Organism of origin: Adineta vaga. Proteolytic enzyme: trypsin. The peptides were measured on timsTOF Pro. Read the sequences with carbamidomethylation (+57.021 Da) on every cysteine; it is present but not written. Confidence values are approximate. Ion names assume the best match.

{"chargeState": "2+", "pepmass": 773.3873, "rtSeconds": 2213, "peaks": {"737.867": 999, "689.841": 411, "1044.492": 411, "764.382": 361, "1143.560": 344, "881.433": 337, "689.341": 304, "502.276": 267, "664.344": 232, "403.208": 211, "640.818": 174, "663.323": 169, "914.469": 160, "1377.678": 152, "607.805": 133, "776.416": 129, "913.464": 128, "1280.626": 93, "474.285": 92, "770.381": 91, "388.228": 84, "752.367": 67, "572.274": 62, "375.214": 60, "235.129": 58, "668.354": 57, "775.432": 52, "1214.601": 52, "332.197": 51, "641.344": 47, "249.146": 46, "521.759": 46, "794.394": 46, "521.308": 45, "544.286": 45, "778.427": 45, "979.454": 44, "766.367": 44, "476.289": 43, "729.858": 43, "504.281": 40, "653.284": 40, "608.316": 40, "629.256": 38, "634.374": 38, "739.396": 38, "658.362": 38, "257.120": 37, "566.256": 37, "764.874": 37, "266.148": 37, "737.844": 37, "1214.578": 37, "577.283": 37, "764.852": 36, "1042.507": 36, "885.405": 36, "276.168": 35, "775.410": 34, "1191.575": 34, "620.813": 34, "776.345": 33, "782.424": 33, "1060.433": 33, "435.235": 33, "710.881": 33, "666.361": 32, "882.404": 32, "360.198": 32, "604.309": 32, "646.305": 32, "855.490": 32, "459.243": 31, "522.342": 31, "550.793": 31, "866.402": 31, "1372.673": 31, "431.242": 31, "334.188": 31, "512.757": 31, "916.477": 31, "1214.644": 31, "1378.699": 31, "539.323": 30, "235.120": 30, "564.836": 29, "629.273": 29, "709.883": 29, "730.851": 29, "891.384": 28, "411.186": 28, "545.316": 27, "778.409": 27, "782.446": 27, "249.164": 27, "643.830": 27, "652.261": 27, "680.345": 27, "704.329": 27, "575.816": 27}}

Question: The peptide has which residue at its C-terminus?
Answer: R, that is, arginine.

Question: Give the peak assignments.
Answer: 388.228 -> y3, 634.374 -> y5, 794.394 -> y6, 881.433 -> y7, 1044.492 -> y8, 1143.560 -> y9, 572.274 -> y9++, 1280.626 -> y10, 640.818 -> y10++, 1377.678 -> y11, 689.341 -> y11++, 737.867 -> y12++, 266.148 -> b3, 403.208 -> b4, 502.276 -> b5, 752.367 -> b7, 680.345 -> y11-H2O++, 375.214 -> a4, 474.285 -> a5, 764.382 -> precursor-H2O++, 764.874 -> precursor-NH3++, 235.120 -> int PH, 334.188 -> int PHV, 431.242 -> int PPHV, 689.841 -> y11++ 13C

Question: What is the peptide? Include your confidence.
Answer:
- APPHVYSCFVVNR, 99%

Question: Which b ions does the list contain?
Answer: b3, b4, b5 and b7.